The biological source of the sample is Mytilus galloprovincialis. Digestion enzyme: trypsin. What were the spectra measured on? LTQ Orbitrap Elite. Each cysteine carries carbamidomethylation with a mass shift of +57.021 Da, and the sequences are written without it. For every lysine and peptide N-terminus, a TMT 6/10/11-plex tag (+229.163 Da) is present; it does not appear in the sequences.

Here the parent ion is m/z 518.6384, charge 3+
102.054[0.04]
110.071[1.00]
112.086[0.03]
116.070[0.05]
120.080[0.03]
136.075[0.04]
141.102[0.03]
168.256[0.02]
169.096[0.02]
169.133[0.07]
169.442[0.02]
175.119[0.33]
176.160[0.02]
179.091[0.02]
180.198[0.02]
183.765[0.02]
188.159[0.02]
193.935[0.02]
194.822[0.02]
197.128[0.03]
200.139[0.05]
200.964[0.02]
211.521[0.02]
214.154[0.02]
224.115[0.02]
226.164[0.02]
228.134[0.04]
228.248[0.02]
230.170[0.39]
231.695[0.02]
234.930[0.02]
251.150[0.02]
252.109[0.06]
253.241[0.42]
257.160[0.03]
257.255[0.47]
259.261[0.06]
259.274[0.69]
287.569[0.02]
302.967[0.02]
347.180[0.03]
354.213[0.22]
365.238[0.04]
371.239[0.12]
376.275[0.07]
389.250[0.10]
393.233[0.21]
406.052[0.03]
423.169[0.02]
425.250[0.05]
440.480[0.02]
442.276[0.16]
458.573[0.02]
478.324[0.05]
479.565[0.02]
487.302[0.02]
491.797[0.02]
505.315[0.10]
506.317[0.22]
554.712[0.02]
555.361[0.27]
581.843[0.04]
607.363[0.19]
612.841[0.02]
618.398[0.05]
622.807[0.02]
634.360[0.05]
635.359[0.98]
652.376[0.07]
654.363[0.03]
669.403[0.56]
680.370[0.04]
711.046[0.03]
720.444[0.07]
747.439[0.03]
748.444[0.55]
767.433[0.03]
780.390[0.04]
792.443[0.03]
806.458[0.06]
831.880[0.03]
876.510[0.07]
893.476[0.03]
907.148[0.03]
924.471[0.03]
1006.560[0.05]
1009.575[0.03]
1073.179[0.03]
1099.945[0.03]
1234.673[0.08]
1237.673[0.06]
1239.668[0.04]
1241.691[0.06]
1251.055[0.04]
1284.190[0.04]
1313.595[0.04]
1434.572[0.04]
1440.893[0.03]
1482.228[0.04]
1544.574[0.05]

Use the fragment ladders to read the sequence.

The precursor m/z of 518.6384 at charge 3+ translates to a neutral mass of 1552.893 Da.

y ions read from the C-terminal end; the starting point is water plus a proton (19.018):
y1 175.119: +156.101 = R
y3 371.239: +196.120 = a gap that fits P + V (order open)
y4 442.276: +71.037 = A
y5 555.361: +113.085 = L/I
y6 669.403: +114.042 = N
y7 806.458: +137.055 = H
The gap from the last y ion to the whole peptide (MH+) is 747.44, which corresponds to residues not identified by this step

From the N-terminus, the b series, with one proton (1.007) as its origin:
b1 393.233: +392.226 = Y with the terminal +229.16
b2 506.317: +113.084 = L/I
b3 635.359: +129.042 = E
b4 748.444: +113.085 = L/I

Together the steps give YLELHNLA<196.120>R, with each open stretch written as its mass. Mass does not tell L from I, so L stands for either.

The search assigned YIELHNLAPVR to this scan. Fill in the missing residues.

The gap of 196.120 is PV, calculated 196.121.
Total: 1552.893 Da calculated, 1552.893 Da from the precursor.

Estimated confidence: 0.99
Interpreted peaks: 110.071 -> H immonium, 635.359 -> b3, 669.403 -> y6, 748.444 -> b4, 230.170 -> intact tag, 175.119 -> y1, 555.361 -> y5, 354.213 -> y3-NH3, 506.317 -> b2, 393.233 -> b1, 607.363 -> a3, 442.276 -> y4, 371.239 -> y3, 169.133 -> internal PV-CO, 652.376 -> y6-NH3, 720.444 -> a4, 806.458 -> y7, 252.109 -> internal HN, 425.250 -> y4-NH3, 478.324 -> a2, 200.139 -> internal NL-CO, 102.054 -> E immonium, 228.134 -> internal NL, 136.075 -> Y immonium, 365.238 -> a1, 141.102 -> internal AP-CO, 257.160 -> y2-NH3, 197.128 -> internal PV, 112.086 -> R-NH3 immonium, 169.096 -> internal AP, 224.115 -> internal HN-CO, 251.150 -> internal LH